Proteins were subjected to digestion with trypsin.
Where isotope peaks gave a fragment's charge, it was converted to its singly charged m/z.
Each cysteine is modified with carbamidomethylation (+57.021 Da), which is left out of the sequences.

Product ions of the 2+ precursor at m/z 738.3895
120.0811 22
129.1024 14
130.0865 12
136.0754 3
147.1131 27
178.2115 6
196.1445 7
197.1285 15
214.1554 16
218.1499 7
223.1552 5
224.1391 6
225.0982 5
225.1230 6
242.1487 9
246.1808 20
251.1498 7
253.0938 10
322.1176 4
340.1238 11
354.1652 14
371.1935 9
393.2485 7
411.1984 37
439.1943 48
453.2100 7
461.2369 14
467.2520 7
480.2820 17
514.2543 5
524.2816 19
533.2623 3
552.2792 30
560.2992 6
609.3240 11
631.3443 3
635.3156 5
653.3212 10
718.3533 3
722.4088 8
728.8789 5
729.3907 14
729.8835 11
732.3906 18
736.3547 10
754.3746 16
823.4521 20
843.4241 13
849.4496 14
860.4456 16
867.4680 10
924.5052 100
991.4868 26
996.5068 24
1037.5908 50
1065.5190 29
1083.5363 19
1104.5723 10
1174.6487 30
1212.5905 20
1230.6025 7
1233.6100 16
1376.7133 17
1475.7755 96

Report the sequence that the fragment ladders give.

Precursor m/z 738.3895 at 2+ works out to 1474.764 Da neutral mass.

The y ladder begins at 19.018 (water plus a proton) and is read from the C-terminus:
y1 147.1131: +128.0953 = K
y2 246.1808: +99.0677 = V
y3 393.2485: +147.0677 = F
y4 480.2820: +87.0335 = S
y5 609.3240: +129.0420 = E
y6 722.4088: +113.0848 = L/I
y7 823.4521: +101.0433 = T
y8 924.5052: +101.0531 = T
y9 1037.5908: +113.0856 = L/I
y10 1174.6487: +137.0579 = H
y12 1376.7133: +202.0646 = a gap, perhaps A + M, or D + S
Subtracting the last y ion from MH+: 99.06 = V

Start at 1.007 (a proton) and follow the b series from the N-terminus:
b(n) 439.1943: +438.1870 = a gap, not read here
b(n) 552.2792: +113.0849 = L/I
b(n) 653.3212: +101.0420 = T
b(n) 754.3746: +101.0534 = T
b(n) 996.5068: +242.1322 = a gap, perhaps E + L/I, or K + N
b(n) 1083.5363: +87.0295 = S
b(n) 1230.6025: +147.0662 = F
Mass difference, last b ion to MH+ minus H2O: 227.16 = a gap, perhaps K + V

Putting the steps together: V[202.0646 Da]HLTTLESFVK. This is not a full sequence. I and L are not distinguished.

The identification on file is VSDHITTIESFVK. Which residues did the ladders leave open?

202.0646: SD, 202.059 by calculation
The peptide's calculated mass is 1474.767 Da.

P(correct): 99%
Peaks accounted for:
120.0811	immonium F
129.1024	y1-H2O
130.0865	y1-NH3
147.1131	y1
223.1552	internal-HI-CO
225.0982	internal-DH-CO
246.1808	y2
251.1498	internal-HI
253.0938	internal-DH
322.1176	internal-SDH-H2O
340.1238	internal-SDH
393.2485	y3
411.1984	a4
439.1943	b4
453.2100	internal-SDHI
480.2820	y4
524.2816	a5
533.2623	b10-H2O++
552.2792	b5
609.3240	y5
635.3156	b6-H2O
653.3212	b6
722.4088	y6
729.3907	prec-H2O++
729.8835	prec-NH3++
754.3746	b7
823.4521	y7
849.4496	b8-H2O
924.5052	y8
996.5068	b9
1037.5908	y9
1065.5190	b10-H2O
1083.5363	b10
1174.6487	y10
1212.5905	b11-H2O
1230.6025	b11
1376.7133	y12
1475.7755	prec